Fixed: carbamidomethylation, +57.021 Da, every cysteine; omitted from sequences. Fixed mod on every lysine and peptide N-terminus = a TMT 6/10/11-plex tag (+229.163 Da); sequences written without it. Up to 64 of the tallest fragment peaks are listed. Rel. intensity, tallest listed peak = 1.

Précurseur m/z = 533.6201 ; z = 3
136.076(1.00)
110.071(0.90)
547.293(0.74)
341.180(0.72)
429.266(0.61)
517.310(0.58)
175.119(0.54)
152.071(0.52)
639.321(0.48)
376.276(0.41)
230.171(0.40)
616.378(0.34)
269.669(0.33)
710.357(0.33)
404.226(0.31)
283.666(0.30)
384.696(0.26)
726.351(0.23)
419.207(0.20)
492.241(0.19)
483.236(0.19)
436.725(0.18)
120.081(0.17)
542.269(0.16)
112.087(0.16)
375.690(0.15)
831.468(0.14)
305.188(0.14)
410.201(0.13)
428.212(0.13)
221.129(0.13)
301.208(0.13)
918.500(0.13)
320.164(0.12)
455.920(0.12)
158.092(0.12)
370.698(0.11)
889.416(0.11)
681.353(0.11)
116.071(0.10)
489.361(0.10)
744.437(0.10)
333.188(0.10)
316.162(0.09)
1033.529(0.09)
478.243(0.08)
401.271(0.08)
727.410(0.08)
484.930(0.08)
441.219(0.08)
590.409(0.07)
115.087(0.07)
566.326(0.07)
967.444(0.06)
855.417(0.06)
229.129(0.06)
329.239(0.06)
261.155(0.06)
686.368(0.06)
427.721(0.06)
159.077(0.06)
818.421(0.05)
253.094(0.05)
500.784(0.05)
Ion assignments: y1 (175.12), y3 (333.19), y4 (404.23), y5 (517.31), y6 (616.38), y7 (744.44), y8 (831.47), y9 (918.50), y10 (1033.53), b1 (301.21), b2 (429.27), b3 (566.33), b3++ (283.67), b4 (681.35), b4++ (341.18), b5++ (384.70), b6 (855.42), b6++ (428.21), b7++ (492.24), y1-NH3 (158.09), y2-NH3 (229.13), y3-NH3 (316.16), y7-NH3 (727.41), b5-H2O++ (375.69), b6-H2O++ (419.21), b7-H2O++ (483.24), a2 (401.27), int(AS) (159.08), int(HD) (253.09), Imm-H (110.07), Imm-R-NH3 (112.09), tag ion (230.17)
Likeliest peptide: AQHDSSQVLASAR, confident
Share of listed intensity explained: 54%
Neutral mass: 1597.838 Da
Order taken from the database: S11-A12

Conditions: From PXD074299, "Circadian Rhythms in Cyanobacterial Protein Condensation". Species sampled: Synechococcus elongatus PCC 7942 = FACHB-805. Pellet and supernatant proteins chloroform-methanol extracted, trypsin digested, TMT labelled and fractionated; nano C18 Reprosil column, 180 min ACN gradient, Orbitrap Fusion Lumos DDA top20 HCD. Sample conditions: strain: PCC 7942; time: dawn; extract: soluble supernatant fraction. Digestion of the proteins employed trypsin. Run on Orbitrap Fusion Lumos, fragmented with HCD.